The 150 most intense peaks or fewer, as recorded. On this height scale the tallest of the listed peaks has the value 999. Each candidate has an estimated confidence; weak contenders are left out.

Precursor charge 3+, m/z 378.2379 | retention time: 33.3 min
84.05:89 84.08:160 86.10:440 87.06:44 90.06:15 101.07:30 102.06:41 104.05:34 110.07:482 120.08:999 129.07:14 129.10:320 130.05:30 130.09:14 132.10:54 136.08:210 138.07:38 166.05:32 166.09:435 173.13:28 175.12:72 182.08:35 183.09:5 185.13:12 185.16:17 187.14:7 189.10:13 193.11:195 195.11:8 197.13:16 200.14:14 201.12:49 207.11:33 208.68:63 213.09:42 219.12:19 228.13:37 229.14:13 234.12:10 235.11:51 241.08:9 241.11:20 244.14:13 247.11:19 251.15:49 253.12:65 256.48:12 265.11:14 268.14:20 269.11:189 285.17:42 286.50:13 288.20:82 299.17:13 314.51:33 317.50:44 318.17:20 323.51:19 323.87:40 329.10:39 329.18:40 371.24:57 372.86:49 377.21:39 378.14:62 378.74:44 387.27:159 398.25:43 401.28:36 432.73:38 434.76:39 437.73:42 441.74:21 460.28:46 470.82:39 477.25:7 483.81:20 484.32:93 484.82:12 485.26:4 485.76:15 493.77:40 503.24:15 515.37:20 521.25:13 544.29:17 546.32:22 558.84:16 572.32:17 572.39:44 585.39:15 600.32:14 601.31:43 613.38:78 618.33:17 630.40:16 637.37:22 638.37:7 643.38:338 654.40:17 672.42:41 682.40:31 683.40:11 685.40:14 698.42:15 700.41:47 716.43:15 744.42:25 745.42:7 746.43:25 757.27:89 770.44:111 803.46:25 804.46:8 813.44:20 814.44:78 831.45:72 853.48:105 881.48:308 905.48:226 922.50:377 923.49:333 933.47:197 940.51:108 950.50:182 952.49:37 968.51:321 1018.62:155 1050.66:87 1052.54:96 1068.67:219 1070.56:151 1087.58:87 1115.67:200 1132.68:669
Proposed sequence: QRLYGKVLR, probability 90%
Modified residues: none
Precursor error: +3.7 ppm
Explained intensity: 14%
Bond coverage: 7 of 8
From protein: Polypyrimidine tract-binding protein 3 (PTBP3, O95758)
Location: 418-426
Taxon: Homo sapiens
Observed mass: 1131.692 Da
Order taken from the database: Q1-R2
Annotated peaks:
175.12 y1 +R
288.20 y2 +L
387.27 y3 +V
515.37 y4 +K
572.39 y5 +G
285.17 b2 +QR
398.25 b3 +L
618.33 b5 +YG
746.43 b6 +K
268.14 b2-NH3
544.29 b4-NH3
601.31 b5-NH3
101.07 a1
84.05 imm. Q-NH3
84.08 imm. K-NH3
86.10 imm. L/I
136.08 imm. Y

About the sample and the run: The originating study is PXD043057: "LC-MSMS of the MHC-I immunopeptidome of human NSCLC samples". This sample is of Homo sapiens origin. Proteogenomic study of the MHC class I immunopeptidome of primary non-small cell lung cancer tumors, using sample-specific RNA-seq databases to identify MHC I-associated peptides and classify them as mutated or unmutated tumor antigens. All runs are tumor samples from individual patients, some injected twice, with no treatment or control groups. The sample: material: lung tumor tissue; clinical group: non-small cell lung carcinoma; extract: MHC class I immunoprecipitation (W6/32), eluted peptides. Take into account that no protease digestion was applied to these peptides. MS/MS acquired on orbitrap.